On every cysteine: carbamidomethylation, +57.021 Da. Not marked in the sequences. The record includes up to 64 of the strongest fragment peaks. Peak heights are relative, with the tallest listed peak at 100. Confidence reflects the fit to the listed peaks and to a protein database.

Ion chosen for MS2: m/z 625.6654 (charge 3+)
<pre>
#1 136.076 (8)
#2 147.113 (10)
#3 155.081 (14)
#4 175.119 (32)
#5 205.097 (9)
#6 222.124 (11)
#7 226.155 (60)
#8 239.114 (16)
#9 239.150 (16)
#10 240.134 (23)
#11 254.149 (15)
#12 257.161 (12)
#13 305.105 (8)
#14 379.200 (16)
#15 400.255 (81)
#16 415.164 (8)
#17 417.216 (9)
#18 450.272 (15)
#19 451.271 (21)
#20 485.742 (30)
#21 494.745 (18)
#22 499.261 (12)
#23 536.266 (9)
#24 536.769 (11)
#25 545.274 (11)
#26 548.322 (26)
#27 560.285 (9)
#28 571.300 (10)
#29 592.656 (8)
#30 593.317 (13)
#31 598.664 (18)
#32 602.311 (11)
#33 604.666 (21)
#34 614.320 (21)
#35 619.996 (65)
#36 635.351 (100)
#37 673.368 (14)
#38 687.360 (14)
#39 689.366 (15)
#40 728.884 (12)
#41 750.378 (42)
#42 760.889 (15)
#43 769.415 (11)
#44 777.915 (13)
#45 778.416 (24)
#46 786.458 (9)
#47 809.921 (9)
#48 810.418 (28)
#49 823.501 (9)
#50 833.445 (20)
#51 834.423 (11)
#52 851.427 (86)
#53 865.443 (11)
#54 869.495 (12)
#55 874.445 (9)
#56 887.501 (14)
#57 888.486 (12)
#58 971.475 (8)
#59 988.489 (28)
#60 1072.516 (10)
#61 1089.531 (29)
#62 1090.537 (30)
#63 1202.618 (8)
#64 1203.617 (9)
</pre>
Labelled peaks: y1 = 175.119; y3 = 451.271; y4 = 548.322; y5 = 635.351; y6 = 750.378; y7 = 851.427; y8 = 988.489; y8²⁺ = 494.745; y9 = 1089.531; y9²⁺ = 545.274; y10 = 1202.618; y14²⁺ = 809.921; b2 = 257.161; b5 = 560.285; b6 = 673.368; b7 = 786.458; b8 = 887.501; y7-H2O²⁺ = 417.216; y8-NH3 = 971.475; y8-H2O²⁺ = 485.742; y9-NH3 = 1072.516; y9-H2O²⁺ = 536.266; y14-CH4SO²⁺ = 777.915; y15-NH3²⁺ = 865.443; b2-H2O = 239.150; b2-NH3 = 240.134; b7-NH3 = 769.415; b8-CH4SO = 823.501; b8-H2O = 869.495; precursor-NH3³⁺ = 619.996; TH internal = 239.114; Imm-Y = 136.076; y9-H2O²⁺+i = 536.769; y9+i = 1090.537; y10+i = 1203.617
Proposed peptide: KQVM[Oxidation]GLITHTDSPYIR - 0.99
Modifications: oxidation on M4; Formula: C82H135N23O25S; Calculated monoisotopic mass: 1873.9720 Da; Precursor mass error: +1.3 ppm; Backbone bonds with an ion: 11 of 15; Taxon: Homo sapiens; Neutral mass: 1873.974 Da

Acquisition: Sample: Homo sapiens. Experimental condition: strain: COLO320. Digestion of the proteins employed trypsin. Fragmentation type: HCD.